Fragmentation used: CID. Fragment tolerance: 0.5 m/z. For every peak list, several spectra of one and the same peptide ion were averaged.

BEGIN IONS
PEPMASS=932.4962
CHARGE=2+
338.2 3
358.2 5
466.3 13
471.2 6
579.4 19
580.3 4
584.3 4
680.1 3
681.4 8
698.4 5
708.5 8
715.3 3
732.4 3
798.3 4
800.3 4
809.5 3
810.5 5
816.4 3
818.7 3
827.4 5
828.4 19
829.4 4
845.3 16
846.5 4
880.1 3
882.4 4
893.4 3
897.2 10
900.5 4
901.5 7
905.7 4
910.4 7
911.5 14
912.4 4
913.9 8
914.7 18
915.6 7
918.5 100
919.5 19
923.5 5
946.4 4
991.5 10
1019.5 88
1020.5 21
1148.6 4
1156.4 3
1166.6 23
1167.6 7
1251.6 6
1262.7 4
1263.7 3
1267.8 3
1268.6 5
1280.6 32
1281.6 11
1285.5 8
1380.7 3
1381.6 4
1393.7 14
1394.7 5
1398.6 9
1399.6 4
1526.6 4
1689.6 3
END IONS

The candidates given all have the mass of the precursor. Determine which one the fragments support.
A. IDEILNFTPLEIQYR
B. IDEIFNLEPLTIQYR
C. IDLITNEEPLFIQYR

Option: A; peptide: IDEILNFTPLEIQYR.

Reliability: confident
Peak annotations:
338.2	y2
466.3	y3
579.4	y4
708.5	y5
918.5	y7
1019.5	y8
1166.6	y9
1280.6	y10
1393.7	y11
358.2	b3
471.2	b4
584.3	b5
698.4	b6
845.3	b7
946.4	b8
1156.4	b10
1285.5	b11
1398.6	b12
1526.6	b13
900.5	y7-H2O
901.5	y7-NH3
1148.6	y9-H2O
1262.7	y10-H2O
681.4	b6-NH3
827.4	b7-H2O
828.4	b7-NH3
1267.8	b11-H2O
1268.6	b11-NH3
1380.7	b12-H2O
1381.6	b12-NH3
923.5	prec-H2O²⁺
580.3	y4+i
829.4	b7-NH3+i
919.5	y7+i
1020.5	y8+i
1167.6	y9+i
1281.6	y10+i
1394.7	y11+i
1399.6	b12+i